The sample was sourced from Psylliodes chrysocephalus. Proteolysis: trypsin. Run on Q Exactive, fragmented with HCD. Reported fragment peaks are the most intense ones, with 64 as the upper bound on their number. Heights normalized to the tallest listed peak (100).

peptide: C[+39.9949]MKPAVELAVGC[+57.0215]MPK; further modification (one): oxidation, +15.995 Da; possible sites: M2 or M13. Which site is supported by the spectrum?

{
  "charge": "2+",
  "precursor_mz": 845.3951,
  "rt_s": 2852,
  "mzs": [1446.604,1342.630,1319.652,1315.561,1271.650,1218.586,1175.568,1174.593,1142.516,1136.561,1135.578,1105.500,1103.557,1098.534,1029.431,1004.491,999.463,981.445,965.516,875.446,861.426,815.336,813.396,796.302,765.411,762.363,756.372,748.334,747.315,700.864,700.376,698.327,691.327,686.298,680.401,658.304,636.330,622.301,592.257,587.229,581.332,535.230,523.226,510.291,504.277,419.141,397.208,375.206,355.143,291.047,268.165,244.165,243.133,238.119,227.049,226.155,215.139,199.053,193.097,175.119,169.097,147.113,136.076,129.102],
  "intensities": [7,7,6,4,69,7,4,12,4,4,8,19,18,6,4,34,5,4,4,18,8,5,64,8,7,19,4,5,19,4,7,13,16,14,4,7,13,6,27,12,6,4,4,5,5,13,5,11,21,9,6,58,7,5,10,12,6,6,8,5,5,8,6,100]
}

Compatible with y5 at 592.257, y9 at 1004.491 and y12 at 1271.650: M2. Not compatible: M13. The site of modification is M2; the peptide is C[+39.9949]M[+15.9949]KPAVELAVGC[+57.0215]MPK.

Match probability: 90%
Peaks accounted for: y1 (147.113); y2 (244.165); y3 (375.206); y4 (535.230); y5 (592.257); y6 (691.327); y7 (762.363); y8 (875.446); y9 (1004.491); y10 (1103.557); y11 (1174.593); y12 (1271.650); y12^2 (636.330); y13^2 (700.376); b2 (291.047); b3 (419.141); b5 (587.229); b6 (686.298); b7 (815.336); b9 (999.463); b10 (1098.534); y1-H2O (129.102); y2-H2O (226.155); b2-CH4SO (227.049); b3-CH4SO (355.143); b6-CH4SO (622.301); b9-H2O (981.445); a6 (658.304); precursor-CH4SO^2 (813.396); internal PA (169.097); internal EL-CO (215.139); internal EL (243.133); internal PAV (268.165); internal PAVE (397.208); internal PAVEL (510.291); internal PAVELA (581.332)